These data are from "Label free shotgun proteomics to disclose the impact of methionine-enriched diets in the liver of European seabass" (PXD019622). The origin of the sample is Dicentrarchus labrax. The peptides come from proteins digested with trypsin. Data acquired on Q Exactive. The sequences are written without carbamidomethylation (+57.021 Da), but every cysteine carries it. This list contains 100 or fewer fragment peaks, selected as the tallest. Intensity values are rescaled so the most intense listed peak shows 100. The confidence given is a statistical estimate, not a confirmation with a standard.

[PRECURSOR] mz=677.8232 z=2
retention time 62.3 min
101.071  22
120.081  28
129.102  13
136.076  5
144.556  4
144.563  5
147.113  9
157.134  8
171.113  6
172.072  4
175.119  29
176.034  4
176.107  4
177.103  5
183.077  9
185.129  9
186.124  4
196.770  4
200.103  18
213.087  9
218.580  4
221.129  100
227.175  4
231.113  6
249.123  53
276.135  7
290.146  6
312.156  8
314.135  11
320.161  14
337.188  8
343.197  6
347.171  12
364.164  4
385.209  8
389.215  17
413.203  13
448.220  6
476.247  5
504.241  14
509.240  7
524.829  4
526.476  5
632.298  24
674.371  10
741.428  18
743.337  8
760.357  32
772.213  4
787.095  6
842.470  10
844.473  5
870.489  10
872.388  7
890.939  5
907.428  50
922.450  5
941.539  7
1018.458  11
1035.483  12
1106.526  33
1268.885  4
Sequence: TFAQFQQDVDR 99%
Monoisotopic mass: 1353.6313 Da
Precursor error: +0.4 ppm
Share of listed intensity explained: 65%
Bonds covered: 9 of 10
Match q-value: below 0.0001
Species: Dicentrarchus labrax
Observed mass: 1353.632 Da
What each peak is: 101.071 [immonium Q], 120.081 [immonium F], 175.119 [y(1)], 200.103 [int. AQ], 221.129 [a(2)], 231.113 [b(2)-H2O], 249.123 [b(2)], 276.135 [int. QF], 290.146 [y(2)], 320.161 [b(3)], 347.171 [int. FAQ], 389.215 [y(3)], 448.220 [b(4)], 504.241 [y(4)], 509.240 [y(8)-H2O^2+], 632.298 [y(5)], 743.337 [y(6)-NH3], 760.357 [y(6)], 907.428 [y(7)], 1018.458 [y(8)-NH3], 1035.483 [y(8)], 1106.526 [y(9)]